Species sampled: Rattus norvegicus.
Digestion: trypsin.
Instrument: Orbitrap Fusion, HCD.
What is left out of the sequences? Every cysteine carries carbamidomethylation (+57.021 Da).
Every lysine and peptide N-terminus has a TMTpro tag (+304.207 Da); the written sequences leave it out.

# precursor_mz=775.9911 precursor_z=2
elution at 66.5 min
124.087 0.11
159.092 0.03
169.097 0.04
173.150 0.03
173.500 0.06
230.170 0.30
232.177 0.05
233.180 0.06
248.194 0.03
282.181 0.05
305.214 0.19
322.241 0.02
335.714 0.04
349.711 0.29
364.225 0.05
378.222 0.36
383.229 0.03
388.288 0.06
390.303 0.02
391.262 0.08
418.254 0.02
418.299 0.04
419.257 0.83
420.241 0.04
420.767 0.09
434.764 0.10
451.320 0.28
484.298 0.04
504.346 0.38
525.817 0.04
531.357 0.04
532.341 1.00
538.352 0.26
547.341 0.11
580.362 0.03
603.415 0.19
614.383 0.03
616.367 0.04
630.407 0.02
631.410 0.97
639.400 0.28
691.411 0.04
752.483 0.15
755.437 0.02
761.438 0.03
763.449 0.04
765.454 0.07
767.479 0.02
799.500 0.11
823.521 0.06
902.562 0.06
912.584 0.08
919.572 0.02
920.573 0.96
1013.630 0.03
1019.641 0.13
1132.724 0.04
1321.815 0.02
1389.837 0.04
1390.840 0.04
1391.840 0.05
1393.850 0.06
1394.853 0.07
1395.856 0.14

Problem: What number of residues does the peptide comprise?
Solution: 9 residues in total.

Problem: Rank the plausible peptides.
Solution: NIVPALTSK
Certainty: 99%

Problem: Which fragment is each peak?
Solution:
int PA 169.10
int PAL 282.18
cleaved tag 305.21
int PALT 383.23
a1+ 391.26
b1+ 419.26
y1+ 451.32
a2+ 504.35
b2+ 532.34
y2+ 538.35
a3+ 603.42
b3-NH3+ 614.38
b3+ 631.41
y3+ 639.40
y4+ 752.48
precursor-NH3++ 767.48
b5+ 799.50
y5+ 823.52
y6-H2O+ 902.56
b6+ 912.58
y6+ 920.57
b7+ 1013.63
y7+ 1019.64
y8+ 1132.72

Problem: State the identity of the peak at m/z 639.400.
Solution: That's y3+ at m/z 639.400, in other words the last 3 residues (TSK), charge 1+.

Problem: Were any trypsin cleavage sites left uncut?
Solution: No.